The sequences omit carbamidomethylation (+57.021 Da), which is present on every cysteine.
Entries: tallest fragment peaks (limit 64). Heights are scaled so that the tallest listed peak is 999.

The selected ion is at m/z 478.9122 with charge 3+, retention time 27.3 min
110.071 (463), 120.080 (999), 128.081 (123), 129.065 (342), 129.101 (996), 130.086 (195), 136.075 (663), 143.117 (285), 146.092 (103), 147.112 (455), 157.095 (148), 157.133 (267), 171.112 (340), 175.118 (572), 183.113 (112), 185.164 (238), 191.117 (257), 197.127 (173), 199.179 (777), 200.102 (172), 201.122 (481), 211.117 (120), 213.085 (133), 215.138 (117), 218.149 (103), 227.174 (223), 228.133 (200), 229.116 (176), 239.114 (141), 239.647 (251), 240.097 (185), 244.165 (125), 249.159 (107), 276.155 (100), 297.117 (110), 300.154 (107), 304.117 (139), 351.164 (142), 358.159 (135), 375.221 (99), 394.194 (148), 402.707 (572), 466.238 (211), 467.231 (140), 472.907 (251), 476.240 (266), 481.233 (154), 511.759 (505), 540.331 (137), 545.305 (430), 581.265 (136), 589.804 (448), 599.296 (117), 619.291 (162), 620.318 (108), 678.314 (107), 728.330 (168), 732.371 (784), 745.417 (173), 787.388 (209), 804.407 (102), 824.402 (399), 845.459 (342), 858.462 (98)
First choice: QQGVAFPNDFRR [99%]
Elemental formula: C63H95N21O18
Calculated monoisotopic mass: 1433.7164 Da
Precursor error: -1.1 ppm
Explained intensity: 33%
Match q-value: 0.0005
Precursor neutral mass: 1433.715 Da
Order not shown by the fragments: G3-V4, P7-D9, F10-R11
Interpreted peaks: F immonium at 120.080, y1 at 175.118, y6²⁺ at 402.707, y8²⁺ at 511.759, y10²⁺ at 589.804, b8-H2O at 824.402, y7²⁺ at 476.240, y3²⁺ at 239.647, prec-H2O³⁺ at 472.907, b5-H2O at 466.238, y6-NH3 at 787.388, internal GVA at 228.133, b2-NH3 at 240.097, y6-NH3²⁺ at 394.194, b2-H2O at 239.114, b3-NH3 at 297.117, y6 at 804.407

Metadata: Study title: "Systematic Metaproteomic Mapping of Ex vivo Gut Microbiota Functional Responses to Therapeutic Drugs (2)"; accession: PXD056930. The sample was digested using trypsin. These are HCD spectra acquired on Orbitrap Exploris 480.